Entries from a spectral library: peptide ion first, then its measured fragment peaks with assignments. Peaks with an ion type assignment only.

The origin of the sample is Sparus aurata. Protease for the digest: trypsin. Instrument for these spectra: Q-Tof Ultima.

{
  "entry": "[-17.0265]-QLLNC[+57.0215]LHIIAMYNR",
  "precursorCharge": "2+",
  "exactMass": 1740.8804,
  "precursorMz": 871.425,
  "masses": [767.389, 1017.533, 880.472, 654.303, 612.283, 862.426, 452.246, 1130.618, 583.269, 975.509, 834.427, 338.212, 228.135, 1290.637, 1159.636, 289.161, 1088.592, 1404.690, 364.235, 1000.505, 388.167, 411.185, 275.083, 750.365, 845.403, 175.119, 316.169, 947.518, 725.367, 1517.756, 509.263],
  "heights": [100.0, 87.6, 79.2, 58.6, 56.9, 43.0, 42.2, 22.5, 22.0, 20.5, 19.6, 17.1, 15.8, 14.0, 12.0, 11.8, 11.7, 10.4, 10.1, 9.6, 8.9, 8.0, 7.7, 6.9, 5.9, 5.8, 5.6, 5.5, 4.9, 4.6, 4.0],
  "label": ["y6+", "y8+", "y7+", "y5+", "b5+", "b7+", "b4+", "y9+", "y4+", "b8+", "a7+", "b3+", "int(LN)", "y10+", "b10+", "y2+", "b9+", "y11+", "int(LHI)", "y8-NH3+", "int(LNC[+57.0215])", "int(C[+57.0215]LH)", "int(NC[+57.0215])", "y6-NH3+", "b7-NH3+", "y1+", "int(IAM)", "a8+", "b6+", "y12+", "y8++"]
}
Estimated confidence: 99%

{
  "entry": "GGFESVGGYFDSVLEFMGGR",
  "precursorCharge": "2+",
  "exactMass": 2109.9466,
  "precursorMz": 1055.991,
  "masses": [995.490, 1534.682, 567.263, 1257.583, 809.393, 1110.526, 1477.667, 277.117, 696.309, 420.195, 1420.652, 1633.734, 289.156, 403.171, 1720.778, 262.118, 908.455, 1516.695, 390.200, 550.238, 363.166, 977.473, 1239.562, 1093.518, 391.167, 272.132, 478.196, 402.188, 678.300],
  "heights": [100.0, 92.7, 61.3, 39.9, 30.6, 26.3, 23.5, 22.4, 21.7, 20.5, 17.4, 14.7, 13.8, 11.9, 11.7, 11.6, 11.1, 10.7, 10.6, 9.7, 9.3, 8.6, 8.5, 7.3, 6.6, 6.4, 6.1, 5.9, 5.8],
  "label": ["y9+", "y14+", "y5+", "y11+", "y7+", "y10+", "y13+", "int(FE)", "y6+", "y4+", "y12+", "y15+", "y3+", "y4-NH3+", "y16+", "b3+", "y8+", "y14-H2O+", "int(LEF)", "y5-NH3+", "a4+", "y9-H2O+", "y11-H2O+", "y10-NH3+", "b4+", "y3-NH3+", "b5+", "y4-H2O+", "y6-H2O+"]
}
Estimated confidence: 99%

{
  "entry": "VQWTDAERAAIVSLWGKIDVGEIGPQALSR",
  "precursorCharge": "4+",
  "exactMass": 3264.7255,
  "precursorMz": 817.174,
  "masses": [728.401, 1241.638, 1027.554, 671.378, 1126.615, 841.487, 1354.728, 228.134, 446.270, 1128.559, 574.324, 711.384, 970.523, 1213.627, 1725.913, 211.107, 372.200, 1340.694, 375.233, 557.299, 297.153, 354.175, 485.283, 262.150, 186.124, 2140.144, 159.091, 300.169, 1312.688, 654.344],
  "heights": [100.0, 70.2, 66.0, 61.7, 48.5, 39.0, 32.8, 27.1, 23.7, 23.0, 15.6, 14.2, 14.0, 10.3, 10.3, 10.0, 10.0, 9.9, 9.7, 9.2, 8.8, 8.6, 8.0, 7.0, 6.4, 6.3, 6.1, 5.8, 5.7, 5.6],
  "label": ["y7+", "b11+", "y10+", "y6+", "y11+", "y8+", "y13+", "b2+", "y4+", "b10+", "y5+", "y7-NH3+", "y9+", "a11+", "y16+", "b2-NH3+", "int(WGK)", "b12+", "y3+", "y5-NH3+", "int(PQA)", "int(GPQA)", "int(LWGK)", "y2+", "int(GK)", "b19+", "W immonium", "int(LW)", "a12+", "y6-NH3+"]
}
Estimated confidence: 99%

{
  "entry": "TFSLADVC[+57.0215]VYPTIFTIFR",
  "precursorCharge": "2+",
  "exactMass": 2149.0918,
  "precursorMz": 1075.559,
  "masses": [1416.710, 994.562, 1157.628, 318.144, 1256.691, 1515.782, 1630.794, 249.122, 221.128, 336.154, 1701.826, 387.185, 683.380, 201.122, 617.288, 502.262, 536.310, 260.103, 635.304, 322.184, 305.163, 312.190, 375.131, 294.178, 435.259, 716.341, 272.156, 796.465, 1398.715, 977.544, 520.269, 976.544],
  "heights": [100.0, 95.2, 83.4, 41.5, 41.3, 38.1, 37.1, 31.2, 24.0, 22.4, 20.8, 20.3, 19.5, 16.6, 12.1, 11.9, 11.5, 11.0, 10.7, 10.6, 10.0, 9.2, 9.2, 9.1, 8.7, 8.2, 7.6, 7.3, 7.2, 6.9, 6.9, 6.9],
  "label": ["y11+", "y8+", "y9+", "b3-H2O+", "y10+", "y12+", "y13+", "b2+", "a2+", "b3+", "y14+", "int(SLAD)", "y5+", "int(SL)", "b6-H2O+", "b5-H2O+", "y4+", "int(VC[+57.0215])", "b6+", "y2+", "y2-NH3+", "int(PTI)", "int(DVC[+57.0215])", "int(PTI-H2O)", "y3+", "b7-H2O+", "int(SLA)", "y6+", "y11-H2O+", "y8-NH3+", "b5+", "y8-H2O+"]
}
Estimated confidence: 99%